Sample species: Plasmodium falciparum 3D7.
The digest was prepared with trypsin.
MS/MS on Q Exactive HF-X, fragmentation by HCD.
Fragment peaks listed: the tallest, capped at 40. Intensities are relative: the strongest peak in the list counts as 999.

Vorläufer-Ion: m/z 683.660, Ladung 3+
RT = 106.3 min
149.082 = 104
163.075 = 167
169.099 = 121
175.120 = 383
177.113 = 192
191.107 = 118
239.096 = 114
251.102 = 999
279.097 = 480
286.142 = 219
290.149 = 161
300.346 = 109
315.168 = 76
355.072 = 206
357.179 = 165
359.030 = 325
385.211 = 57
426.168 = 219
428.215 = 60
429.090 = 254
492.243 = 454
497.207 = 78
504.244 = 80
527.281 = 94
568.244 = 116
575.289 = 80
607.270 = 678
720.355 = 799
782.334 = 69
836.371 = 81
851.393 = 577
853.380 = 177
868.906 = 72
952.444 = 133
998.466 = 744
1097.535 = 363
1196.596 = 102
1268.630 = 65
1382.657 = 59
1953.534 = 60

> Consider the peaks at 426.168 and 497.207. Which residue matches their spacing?
That is a gap of 71.039, so it matches alanine (A) (residue mass 71.037).

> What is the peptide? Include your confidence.
* DYFAAVDAVVFMIDTTDR (prob. 99%)

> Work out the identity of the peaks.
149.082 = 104 [unassigned]
163.075 = 167 [unassigned]
169.099 = 121 [unassigned]
175.120 = 383 [y1]
177.113 = 192 [unassigned]
191.107 = 118 [unassigned]
239.096 = 114 [unassigned]
251.102 = 999 [a2]
279.097 = 480 [b2]
286.142 = 219 [int. AVD]
290.149 = 161 [y2]
300.346 = 109 [unassigned]
315.168 = 76 [unassigned]
355.072 = 206 [unassigned]
357.179 = 165 [int. AAVD]
359.030 = 325 [unassigned]
385.211 = 57 [int. VDAV]
426.168 = 219 [b3]
428.215 = 60 [unassigned]
429.090 = 254 [unassigned]
492.243 = 454 [y4]
497.207 = 78 [b4]
504.244 = 80 [unassigned]
527.281 = 94 [unassigned]
568.244 = 116 [b5]
575.289 = 80 [unassigned]
607.270 = 678 [y5]
720.355 = 799 [y6]
782.334 = 69 [b7]
836.371 = 81 [unassigned]
851.393 = 577 [y7]
853.380 = 177 [b8]
868.906 = 72 [unassigned]
952.444 = 133 [b9]
998.466 = 744 [y8]
1097.535 = 363 [y9]
1196.596 = 102 [y10]
1268.630 = 65 [unassigned]
1382.657 = 59 [y12]
1953.534 = 60 [unassigned]

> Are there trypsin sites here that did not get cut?
Zero.